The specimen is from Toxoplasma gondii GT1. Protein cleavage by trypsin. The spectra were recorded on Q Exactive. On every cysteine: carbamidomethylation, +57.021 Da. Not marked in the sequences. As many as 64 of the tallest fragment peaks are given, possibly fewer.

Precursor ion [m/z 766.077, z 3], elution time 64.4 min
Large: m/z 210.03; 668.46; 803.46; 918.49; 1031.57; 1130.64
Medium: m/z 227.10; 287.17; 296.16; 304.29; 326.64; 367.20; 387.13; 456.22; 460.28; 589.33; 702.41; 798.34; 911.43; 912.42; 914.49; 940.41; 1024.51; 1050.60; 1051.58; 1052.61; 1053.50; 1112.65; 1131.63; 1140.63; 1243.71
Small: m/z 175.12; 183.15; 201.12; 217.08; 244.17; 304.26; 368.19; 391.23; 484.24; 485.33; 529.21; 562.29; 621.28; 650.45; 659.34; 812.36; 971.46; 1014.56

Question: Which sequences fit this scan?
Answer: AAPECPSVQLLVIDTLEATLR
Confidence in the match: 99%
Close rivals: none in contention

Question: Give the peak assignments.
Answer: 918.49 [y8], 1031.57 [y9], 803.46 [y7], 1130.64 [y10], 589.33 [y5], 1053.50 [b10], 460.28 [y4], 940.41 [b9], 912.42 [a9], 702.41 [y6], 1243.71 [y11], 387.13 [int. PEC], 227.10 [int. PE], 1014.56 [y9-NH3], 175.12 [y1], 529.21 [b5], 812.36 [b8], 217.08 [int. DT]

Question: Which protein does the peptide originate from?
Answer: HEAT repeat-containing protein (TGGT1_229180, S7V226), residues 217 to 237.

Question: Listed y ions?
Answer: y1, y4, y5, y6, y7, y8, y9, y10 and y11.

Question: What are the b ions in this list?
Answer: b5, b8, b9 and b10.